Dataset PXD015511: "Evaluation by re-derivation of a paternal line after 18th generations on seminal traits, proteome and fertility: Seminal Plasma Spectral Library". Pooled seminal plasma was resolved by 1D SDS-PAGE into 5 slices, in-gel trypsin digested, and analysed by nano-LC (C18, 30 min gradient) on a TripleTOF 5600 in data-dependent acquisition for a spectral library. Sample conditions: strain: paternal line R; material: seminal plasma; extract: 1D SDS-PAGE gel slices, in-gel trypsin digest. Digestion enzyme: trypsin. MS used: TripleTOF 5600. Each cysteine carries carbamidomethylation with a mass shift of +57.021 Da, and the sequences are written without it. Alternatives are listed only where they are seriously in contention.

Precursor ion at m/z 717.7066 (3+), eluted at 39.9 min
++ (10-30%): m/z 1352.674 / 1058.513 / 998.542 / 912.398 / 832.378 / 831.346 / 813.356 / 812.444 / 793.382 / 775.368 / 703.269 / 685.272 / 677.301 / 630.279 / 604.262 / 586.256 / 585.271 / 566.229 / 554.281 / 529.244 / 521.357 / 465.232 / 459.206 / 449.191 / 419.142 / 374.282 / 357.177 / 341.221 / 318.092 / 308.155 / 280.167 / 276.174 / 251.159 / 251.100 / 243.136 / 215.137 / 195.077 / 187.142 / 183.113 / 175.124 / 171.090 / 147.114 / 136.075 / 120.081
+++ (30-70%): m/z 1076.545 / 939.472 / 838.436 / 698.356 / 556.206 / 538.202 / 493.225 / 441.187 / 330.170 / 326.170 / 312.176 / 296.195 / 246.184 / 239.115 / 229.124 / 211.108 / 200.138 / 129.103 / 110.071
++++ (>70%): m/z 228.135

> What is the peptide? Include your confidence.
LNLETIDYLHTSDDFKVK
Reliability: secure, 99%

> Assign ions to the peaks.
110.071 → imm. H
120.081 → imm. F
129.103 → y1-H2O
136.075 → imm. Y
147.114 → y1
200.138 → a2
211.108 → b2-NH3
228.135 → b2
246.184 → y2
330.170 → TID internal
341.221 → b3
357.177 → NLE internal
374.282 → y3
419.142 → TSDD internal
521.357 → y4
529.244 → DYLH internal
554.281 → b5-NH3
838.436 → y7
939.472 → y8
1076.545 → y9

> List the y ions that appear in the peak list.
y1, y2, y3, y4, y7, y8 and y9.

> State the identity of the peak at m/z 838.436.
The annotation at m/z 838.436 is y7, which stands for the last 7 residues (SDDFKVK), charge 1+.

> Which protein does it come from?
Galectin (LGALS1, G1TPZ1), residues 112 to 129.

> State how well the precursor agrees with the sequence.
m/z calculated: 717.7038. Resulting error: +3.9 ppm.